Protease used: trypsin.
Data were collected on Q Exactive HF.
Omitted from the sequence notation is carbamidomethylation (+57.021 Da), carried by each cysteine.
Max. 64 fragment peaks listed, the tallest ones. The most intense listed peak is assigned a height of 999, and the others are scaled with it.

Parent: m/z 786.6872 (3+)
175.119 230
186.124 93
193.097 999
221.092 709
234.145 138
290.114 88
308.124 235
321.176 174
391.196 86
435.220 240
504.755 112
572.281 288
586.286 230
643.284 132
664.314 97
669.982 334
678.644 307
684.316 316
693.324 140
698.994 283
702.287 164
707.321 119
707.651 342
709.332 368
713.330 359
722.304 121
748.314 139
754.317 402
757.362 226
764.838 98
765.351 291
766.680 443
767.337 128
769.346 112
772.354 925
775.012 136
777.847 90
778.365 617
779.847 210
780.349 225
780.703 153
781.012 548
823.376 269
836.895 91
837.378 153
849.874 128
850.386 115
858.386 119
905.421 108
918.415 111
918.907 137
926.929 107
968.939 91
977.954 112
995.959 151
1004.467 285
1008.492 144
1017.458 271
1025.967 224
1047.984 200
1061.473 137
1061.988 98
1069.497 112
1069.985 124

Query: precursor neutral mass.
It comes to 2357.040 Da, via (m/z − 1.00728) × 3.

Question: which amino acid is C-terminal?
K, that is, lysine.

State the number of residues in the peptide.
20 residues long.

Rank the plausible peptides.
GYSPTHR(cit)EEEYGKNHHNSSK
Certainty: 90%
Other contenders: none found

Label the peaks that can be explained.
234.145 y2, 321.176 y3, 435.220 y4, 572.281 y5, 709.332 y6, 823.376 y7, 1008.492 y9, 504.755 y9^2, 586.286 y10^2, 779.847 y13^2, 858.386 y14^2, 926.929 y15^2, 1025.967 y17^2, 684.316 y17^3, 1069.497 y18^2, 713.330 y18^3, 221.092 b2, 308.124 b3, 643.284 b6, 849.874 y14-NH3^2, 918.415 y15-NH3^2, 968.939 y16-NH3^2, 1017.458 y17-NH3^2, 290.114 b3-H2O, 193.097 a2, 781.012 p-NH3^3, 186.124 int. GK, 780.349 y13^2+i